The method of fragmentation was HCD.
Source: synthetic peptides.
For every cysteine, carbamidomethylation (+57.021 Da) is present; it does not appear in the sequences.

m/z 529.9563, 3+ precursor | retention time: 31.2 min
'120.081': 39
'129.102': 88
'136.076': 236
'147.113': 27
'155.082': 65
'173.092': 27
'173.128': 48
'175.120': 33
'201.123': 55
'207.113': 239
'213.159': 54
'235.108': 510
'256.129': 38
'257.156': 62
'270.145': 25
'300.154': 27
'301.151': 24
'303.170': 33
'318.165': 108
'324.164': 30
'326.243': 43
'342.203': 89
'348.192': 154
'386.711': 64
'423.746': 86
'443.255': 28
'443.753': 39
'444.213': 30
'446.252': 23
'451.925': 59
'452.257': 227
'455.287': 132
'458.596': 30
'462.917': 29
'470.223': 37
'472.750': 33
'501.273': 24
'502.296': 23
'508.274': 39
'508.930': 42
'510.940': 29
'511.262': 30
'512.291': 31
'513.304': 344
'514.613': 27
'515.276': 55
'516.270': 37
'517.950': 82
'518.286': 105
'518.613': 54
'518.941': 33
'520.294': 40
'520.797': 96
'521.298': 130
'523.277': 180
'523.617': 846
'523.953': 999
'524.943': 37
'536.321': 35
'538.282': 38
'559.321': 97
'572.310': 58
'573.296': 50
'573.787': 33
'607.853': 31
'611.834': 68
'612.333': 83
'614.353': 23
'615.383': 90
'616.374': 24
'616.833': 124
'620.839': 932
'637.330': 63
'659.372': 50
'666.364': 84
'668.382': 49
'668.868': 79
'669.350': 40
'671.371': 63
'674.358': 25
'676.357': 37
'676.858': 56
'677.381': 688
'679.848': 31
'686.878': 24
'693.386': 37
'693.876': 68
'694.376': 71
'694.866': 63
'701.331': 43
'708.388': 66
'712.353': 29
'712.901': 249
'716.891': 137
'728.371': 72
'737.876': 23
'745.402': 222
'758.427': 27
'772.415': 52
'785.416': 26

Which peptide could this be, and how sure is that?
#1 YALPKVMNGTPPATK [99%]

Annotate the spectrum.
y1-H2O at 129.10; imm. Y at 136.08; y1 at 147.11; int. AT-H2O at 155.08; int. AT at 173.09; a2 at 207.11; b2 at 235.11; int. GTP at 256.13; y5++ at 257.16; int. PAT at 270.15; b3 at 348.19; y13+++ at 451.93; y5 at 513.30; prec-H2O+++ at 523.95; b10++ at 538.28; y11++ at 572.31; y12-H2O++ at 611.83; y12-NH3++ at 612.33; y6 at 614.35; y12++ at 620.84; y13-H2O++ at 668.38; y13-NH3++ at 668.87; y7 at 671.37; y13++ at 677.38; y14++ at 712.90; y8 at 785.42